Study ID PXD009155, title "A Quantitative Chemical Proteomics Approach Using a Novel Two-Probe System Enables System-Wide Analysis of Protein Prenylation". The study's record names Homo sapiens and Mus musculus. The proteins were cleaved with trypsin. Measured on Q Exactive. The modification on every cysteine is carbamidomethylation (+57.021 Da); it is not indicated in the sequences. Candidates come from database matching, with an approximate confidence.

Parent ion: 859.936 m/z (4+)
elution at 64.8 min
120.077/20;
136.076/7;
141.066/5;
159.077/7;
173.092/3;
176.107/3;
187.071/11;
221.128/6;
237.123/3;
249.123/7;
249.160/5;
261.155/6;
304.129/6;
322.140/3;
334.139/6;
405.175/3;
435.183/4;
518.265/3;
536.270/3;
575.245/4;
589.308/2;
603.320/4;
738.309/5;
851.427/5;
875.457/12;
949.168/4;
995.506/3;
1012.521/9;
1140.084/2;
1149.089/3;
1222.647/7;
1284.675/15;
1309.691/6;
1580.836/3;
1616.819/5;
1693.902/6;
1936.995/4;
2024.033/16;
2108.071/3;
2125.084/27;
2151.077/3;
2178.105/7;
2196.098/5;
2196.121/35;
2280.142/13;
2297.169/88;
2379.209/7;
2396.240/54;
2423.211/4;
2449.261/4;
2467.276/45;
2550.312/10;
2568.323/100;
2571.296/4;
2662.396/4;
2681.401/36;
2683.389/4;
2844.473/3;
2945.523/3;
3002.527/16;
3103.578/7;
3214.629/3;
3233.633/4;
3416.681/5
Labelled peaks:
* 261.155 = y2
* 875.457 = y8
* 1012.521 = y9
* 1222.647 = y11
* 1309.691 = y12
* 1580.836 = y14
* 1936.995 = y17
* 2024.033 = y18
* 2125.084 = y19
* 2196.121 = y20
* 2297.169 = y21
* 1149.089 = y21++
* 2396.240 = y22
* 2467.276 = y23
* 2568.323 = y24
* 1284.675 = y24++
* 2681.401 = y25
* 2844.473 = y26
* 2945.523 = y27
* 3002.527 = y28
* 3103.578 = y29
* 187.071 = b2
* 334.139 = b3
* 435.183 = b4
* 603.320 = y11-NH3++
* 2108.071 = y19-NH3
* 2178.105 = y20-H2O
* 2280.142 = y21-NH3
* 1140.084 = y21-H2O++
* 2379.209 = y22-NH3
* 2449.261 = y23-H2O
* 2550.312 = y24-H2O
* 3233.633 = y30-NH3
* 1616.819 = y30-H2O++
* 575.245 = b6-H2O
* 738.309 = b7-H2O
* 159.077 = a2
* 173.092 = TA internal
* 221.128 = FT-CO internal
* 249.123 = FT internal
* 304.129 = GTY-H2O internal
* 322.140 = GTY internal
* 136.076 = immonium Y
Sequences that fit:
1) GEFTGTYITAVTATSNEIK[Methyl]ESPLHGTQNTINK, probability 65%
2) GEFTGTYITAVTATSNEIKE[Methyl]SPLHGTQNTINK, probability 25%
Measured neutral mass: 3435.715 Da